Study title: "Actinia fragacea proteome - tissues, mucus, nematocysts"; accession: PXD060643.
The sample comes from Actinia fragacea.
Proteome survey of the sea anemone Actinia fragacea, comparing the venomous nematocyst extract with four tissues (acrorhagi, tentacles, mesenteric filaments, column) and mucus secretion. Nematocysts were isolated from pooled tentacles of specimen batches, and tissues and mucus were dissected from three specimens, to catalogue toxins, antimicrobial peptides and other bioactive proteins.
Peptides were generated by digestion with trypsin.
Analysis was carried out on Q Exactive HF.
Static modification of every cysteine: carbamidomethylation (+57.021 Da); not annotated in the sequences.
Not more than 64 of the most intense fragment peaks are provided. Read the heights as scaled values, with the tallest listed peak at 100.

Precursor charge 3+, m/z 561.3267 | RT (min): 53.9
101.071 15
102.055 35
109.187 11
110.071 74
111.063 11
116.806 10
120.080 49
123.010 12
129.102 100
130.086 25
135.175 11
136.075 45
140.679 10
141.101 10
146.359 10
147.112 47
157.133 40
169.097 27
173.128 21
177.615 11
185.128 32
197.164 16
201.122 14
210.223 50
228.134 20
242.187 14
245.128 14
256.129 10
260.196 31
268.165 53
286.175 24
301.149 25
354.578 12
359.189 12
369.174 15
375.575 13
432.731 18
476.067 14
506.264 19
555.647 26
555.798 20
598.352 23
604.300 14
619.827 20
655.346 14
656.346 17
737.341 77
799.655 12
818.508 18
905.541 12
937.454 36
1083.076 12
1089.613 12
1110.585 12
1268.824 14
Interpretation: KLNLEHEFVQAILK
Confidence: 99%
PTMs: none
Mass error: +1.2 ppm
Matched intensity: 43%
Cleavages seen: 9 of 13
Protein: Uncharacterized protein LOC116293405 (LOC116293405, A0A6P8HNS4)
Location: 139-152
Measured neutral mass: 1680.958 Da
Order not fixed by the main ion series: K1-L2, N3-E5, H6-E7
Peak identities:
| m/z | ion |
|---|---|
| 147.112 | y1 |
| 260.196 | y2 |
| 818.508 | y7 |
| 242.187 | b2 |
| 598.352 | b5 |
| 432.731 | b7++ |
| 506.264 | b8++ |
| 1110.585 | b9 |
| 555.798 | b9++ |
| 619.827 | b10++ |
| 655.346 | b11++ |
| 129.102 | y1-H2O |
| 130.086 | y1-NH3 |
| 555.647 | p-NH3+++ |
| 101.071 | imm(Q) |
| 102.055 | imm(E) |
| 110.071 | imm(H) |
| 120.080 | imm(F) |